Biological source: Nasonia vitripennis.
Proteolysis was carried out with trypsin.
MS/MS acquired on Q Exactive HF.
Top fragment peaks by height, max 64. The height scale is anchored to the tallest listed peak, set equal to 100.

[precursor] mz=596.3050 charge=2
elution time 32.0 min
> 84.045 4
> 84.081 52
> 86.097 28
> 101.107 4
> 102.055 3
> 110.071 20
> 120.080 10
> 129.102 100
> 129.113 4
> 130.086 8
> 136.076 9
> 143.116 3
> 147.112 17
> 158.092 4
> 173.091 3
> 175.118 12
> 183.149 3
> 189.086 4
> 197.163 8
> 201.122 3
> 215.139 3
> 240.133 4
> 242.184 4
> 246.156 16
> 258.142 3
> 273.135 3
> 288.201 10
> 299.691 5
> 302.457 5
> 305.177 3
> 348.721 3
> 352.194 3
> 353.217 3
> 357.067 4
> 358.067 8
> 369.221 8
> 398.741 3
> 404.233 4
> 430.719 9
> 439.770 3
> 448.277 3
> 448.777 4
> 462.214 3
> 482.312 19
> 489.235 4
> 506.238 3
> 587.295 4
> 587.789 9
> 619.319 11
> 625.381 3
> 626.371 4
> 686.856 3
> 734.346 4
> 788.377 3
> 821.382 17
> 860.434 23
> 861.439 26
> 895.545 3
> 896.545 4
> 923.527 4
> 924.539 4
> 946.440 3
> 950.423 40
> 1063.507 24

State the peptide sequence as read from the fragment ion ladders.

Given a precursor m/z of 596.3050 and a charge of 2+, the neutral mass equals 1190.595 Da.

y ladder, read from the C-terminal end, beginning with water plus a proton (19.018):
y1 175.118: +156.100 = R
y2 246.156: +71.038 = A
y4 506.238: +260.082 = a gap, perhaps E + M
y5 619.319: +113.081 = L/I
y6 734.346: +115.027 = D
y7 821.382: +87.036 = S
y8 950.423: +129.041 = E
y9 1063.507: +113.084 = L/I
From the last y ion up to MH+: 128.10 = K

Reading the b ions from the N-terminus, with a proton (1.007) as the start:
b2 242.184: +241.177 = a gap, perhaps K + L/I
b 946.440: +704.256 = a gap of unknown composition
Gap from the last b ion to MH+ - H2O: 227.15 = a gap, perhaps A + R, or K + V

Sequence with mass gaps: KLESDL<gap 260.082>AR. Each L may be isoleucine.

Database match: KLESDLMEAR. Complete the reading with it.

260.082: ME, 260.083 by calculation
Calculated mass 1190.597 Da; observed 1190.595 Da.

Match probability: 99%
Fragment matches:
| m/z | ion |
|---|---|
| 175.118 | y1 |
| 246.156 | y2 |
| 506.238 | y4 |
| 619.319 | y5 |
| 734.346 | y6 |
| 821.382 | y7 |
| 950.423 | y8 |
| 1063.507 | y9 |
| 242.184 | b2 |
| 946.440 | b8 |
| 158.092 | y1-NH3 |
| 353.217 | b3-H2O |
| 101.107 | a1 |
| 587.295 | precursor-H2O++ |
| 587.789 | precursor-NH3++ |
| 84.045 | immonium E-H2O |
| 84.081 | immonium K-NH3 |
| 86.097 | immonium L/I |
| 102.055 | immonium E |
| 129.113 | immonium R |